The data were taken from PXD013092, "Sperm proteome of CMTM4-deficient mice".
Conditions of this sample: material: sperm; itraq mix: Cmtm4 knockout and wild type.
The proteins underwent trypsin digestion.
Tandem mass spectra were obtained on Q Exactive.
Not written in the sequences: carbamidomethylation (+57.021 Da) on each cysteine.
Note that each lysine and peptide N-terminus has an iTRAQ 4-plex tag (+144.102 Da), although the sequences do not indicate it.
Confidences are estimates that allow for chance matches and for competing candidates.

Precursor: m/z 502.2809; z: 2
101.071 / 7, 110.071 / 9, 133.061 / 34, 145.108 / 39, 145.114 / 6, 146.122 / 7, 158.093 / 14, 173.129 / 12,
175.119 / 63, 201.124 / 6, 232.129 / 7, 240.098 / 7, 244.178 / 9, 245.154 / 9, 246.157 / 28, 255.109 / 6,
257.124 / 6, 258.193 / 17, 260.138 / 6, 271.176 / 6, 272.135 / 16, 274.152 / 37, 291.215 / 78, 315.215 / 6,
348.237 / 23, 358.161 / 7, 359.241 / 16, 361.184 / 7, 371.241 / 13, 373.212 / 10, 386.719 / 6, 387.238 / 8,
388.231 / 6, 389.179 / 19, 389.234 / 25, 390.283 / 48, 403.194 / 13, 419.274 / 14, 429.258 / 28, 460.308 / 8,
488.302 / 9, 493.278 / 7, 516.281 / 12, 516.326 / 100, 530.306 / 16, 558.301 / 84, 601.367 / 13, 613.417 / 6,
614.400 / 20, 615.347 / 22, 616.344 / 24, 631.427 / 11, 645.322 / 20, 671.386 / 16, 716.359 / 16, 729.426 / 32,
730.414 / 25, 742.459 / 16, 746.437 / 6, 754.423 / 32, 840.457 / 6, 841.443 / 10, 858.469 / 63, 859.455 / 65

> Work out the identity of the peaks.
- y(1), 175.119
- whole tag, 145.108
- b(1), 274.152
- a(1), 246.157
- y(6), 730.414
- b(4), 645.322
- y(3), 359.241
- b(5), 716.359
- y(1)-NH3, 158.093
- y(5), 601.367
- b(2), 403.194
- b(3), 516.281
- p-H2O²⁺, 493.278
- y(2)-NH3, 271.176

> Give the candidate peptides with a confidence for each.
EELEALR
Estimated confidence: strong, 95%

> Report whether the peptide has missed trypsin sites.
Missed cleavages: none.